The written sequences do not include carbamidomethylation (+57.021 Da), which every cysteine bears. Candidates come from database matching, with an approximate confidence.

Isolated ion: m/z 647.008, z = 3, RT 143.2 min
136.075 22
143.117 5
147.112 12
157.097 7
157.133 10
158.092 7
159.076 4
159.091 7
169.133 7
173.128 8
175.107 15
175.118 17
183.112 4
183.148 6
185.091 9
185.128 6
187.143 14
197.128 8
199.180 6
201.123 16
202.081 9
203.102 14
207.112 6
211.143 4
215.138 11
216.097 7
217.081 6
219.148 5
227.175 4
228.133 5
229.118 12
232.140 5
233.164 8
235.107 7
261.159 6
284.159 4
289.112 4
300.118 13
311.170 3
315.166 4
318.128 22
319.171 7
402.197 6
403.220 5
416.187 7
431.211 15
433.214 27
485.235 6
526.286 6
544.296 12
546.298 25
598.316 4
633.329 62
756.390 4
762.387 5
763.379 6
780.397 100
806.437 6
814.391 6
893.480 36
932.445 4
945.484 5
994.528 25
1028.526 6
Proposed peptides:
1) TTDLLSSNLTIFSLNSGR (99%)
Formula: C83H139N23O30
Calculated monoisotopic mass: 1938.0058 Da
Intensity explained: 81%
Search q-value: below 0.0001
Species: Sparus aurata
Precursor neutral mass: 1938.002 Da
Residues whose order the peaks leave open: S6-L9
Identified fragments: 158.09 is y1-NH3, 173.13 is internal LS-CO, 175.11 is a2, 175.12 is y1, 183.11 is internal LS-H2O, 185.09 is b2-H2O, 187.14 is internal LT-CO, 197.13 is internal LT-H2O, 199.18 is internal LL-CO, 201.12 is internal LS, 202.08 is internal SN, 203.10 is b2, 207.11 is internal FS-CO, 215.14 is internal LT, 217.08 is internal TD, 227.18 is internal LL, 228.13 is internal NL, 229.12 is internal DL, 232.14 is y2, 233.16 is internal IF-CO, 235.11 is internal FS, 261.16 is internal IF, 289.11 is internal SSN, 300.12 is b3-H2O, 315.17 is internal SNL, 318.13 is b3, 319.17 is y3, 402.20 is internal LSSN, 403.22 is a4, 416.19 is y4-NH3, 431.21 is b4, 433.21 is y4, 526.29 is b5-H2O, 544.30 is b5, 546.30 is y5, 633.33 is y6, 762.39 is y7-H2O, 780.40 is y7, 814.39 is b8-H2O, 893.48 is y8, 945.48 is b9, 994.53 is y9, 1028.53 is b10-H2O

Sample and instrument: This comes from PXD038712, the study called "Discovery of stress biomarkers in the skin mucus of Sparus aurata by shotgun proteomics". The sample was obtained from Sparus aurata. Conditions of this sample: material: skin mucus; treatment: hypoxia. Proteins were proteolysed with trypsin. Instrument = Q Exactive.